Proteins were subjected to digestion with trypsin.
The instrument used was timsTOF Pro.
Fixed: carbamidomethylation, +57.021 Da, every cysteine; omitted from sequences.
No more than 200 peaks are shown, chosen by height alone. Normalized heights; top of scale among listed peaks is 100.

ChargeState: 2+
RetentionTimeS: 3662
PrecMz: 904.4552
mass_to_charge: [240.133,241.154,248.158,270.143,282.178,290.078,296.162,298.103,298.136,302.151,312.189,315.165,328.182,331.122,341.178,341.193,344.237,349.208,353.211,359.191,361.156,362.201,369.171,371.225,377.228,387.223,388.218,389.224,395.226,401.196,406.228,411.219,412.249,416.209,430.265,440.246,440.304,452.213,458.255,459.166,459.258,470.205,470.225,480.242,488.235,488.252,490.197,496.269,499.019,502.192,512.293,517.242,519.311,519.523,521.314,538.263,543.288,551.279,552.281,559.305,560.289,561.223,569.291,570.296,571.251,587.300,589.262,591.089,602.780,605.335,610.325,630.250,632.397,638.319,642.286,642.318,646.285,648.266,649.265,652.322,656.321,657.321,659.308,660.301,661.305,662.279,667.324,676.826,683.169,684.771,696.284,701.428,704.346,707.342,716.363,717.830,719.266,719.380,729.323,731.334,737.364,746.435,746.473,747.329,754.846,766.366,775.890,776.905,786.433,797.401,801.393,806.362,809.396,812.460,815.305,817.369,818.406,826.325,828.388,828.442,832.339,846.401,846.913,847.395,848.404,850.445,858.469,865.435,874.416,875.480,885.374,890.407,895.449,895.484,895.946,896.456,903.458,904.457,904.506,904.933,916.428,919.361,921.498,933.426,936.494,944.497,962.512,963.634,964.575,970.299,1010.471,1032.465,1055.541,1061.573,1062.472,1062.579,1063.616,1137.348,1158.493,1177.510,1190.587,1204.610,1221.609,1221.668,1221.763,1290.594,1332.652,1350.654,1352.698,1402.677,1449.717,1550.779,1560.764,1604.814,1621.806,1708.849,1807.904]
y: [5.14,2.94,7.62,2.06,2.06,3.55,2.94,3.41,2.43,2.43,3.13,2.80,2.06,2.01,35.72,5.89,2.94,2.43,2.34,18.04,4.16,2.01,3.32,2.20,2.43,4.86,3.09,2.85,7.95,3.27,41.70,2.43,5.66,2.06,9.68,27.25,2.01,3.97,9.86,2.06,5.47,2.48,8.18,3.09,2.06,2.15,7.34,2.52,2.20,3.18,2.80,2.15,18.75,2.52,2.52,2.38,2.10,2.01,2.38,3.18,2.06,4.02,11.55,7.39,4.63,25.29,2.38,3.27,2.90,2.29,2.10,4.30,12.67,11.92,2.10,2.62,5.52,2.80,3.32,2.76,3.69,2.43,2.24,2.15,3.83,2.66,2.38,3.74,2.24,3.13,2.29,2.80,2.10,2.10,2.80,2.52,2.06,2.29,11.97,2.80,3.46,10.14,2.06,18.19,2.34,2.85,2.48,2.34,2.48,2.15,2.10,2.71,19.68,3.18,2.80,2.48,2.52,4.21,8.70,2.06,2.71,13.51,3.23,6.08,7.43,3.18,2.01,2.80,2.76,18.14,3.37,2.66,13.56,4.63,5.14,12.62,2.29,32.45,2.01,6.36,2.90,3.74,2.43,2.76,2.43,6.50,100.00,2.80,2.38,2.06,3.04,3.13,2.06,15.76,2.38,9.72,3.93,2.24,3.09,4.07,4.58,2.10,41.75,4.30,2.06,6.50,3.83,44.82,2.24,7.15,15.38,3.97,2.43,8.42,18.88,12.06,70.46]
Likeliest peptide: VSATVECVSENLIGTTK [0.50]; alternatively VSATVECVSENIIGTTK [0.50]
The sequence fits with Ile and with Leu.
Precursor neutral mass: 1806.896 Da
Fragment assignments (best match): 248.158 y2, 349.208 y3, 406.228 y4, 519.311 y5, 632.397 y6, 746.435 y7, 875.480 y8, 962.512 y9, 1061.573 y10, 1221.609 y11, 1350.654 y12, 1449.717 y13, 1550.779 y14, 775.890 y14^2+, 1621.806 y15, 1708.849 y16, 359.191 b4, 458.255 b5, 587.300 b6, 747.329 b7, 846.401 b8, 933.426 b9, 1062.472 b10, 1402.677 b13, 1560.764 b15, 388.218 y4-H2O, 944.497 y9-H2O, 1332.652 y12-H2O, 667.324 y12-NH3^2+, 716.363 y13-H2O^2+, 240.133 b3-H2O, 341.178 b4-H2O, 440.246 b5-H2O, 569.291 b6-H2O, 729.323 b7-H2O, 828.388 b8-H2O, 1158.493 b11-H2O, 430.265 a5, 559.305 a6, 818.406 a8, 895.449 precursor-H2O^2+, 904.457 precursor^2+, 1807.904 precursor, 290.078 internal EC, 331.122 internal SEN, 490.197 internal TVEC, 459.258 b5 13C, 570.296 b6-H2O 13C, 895.946 precursor-H2O^2+ 13C, 1062.579 y10 13C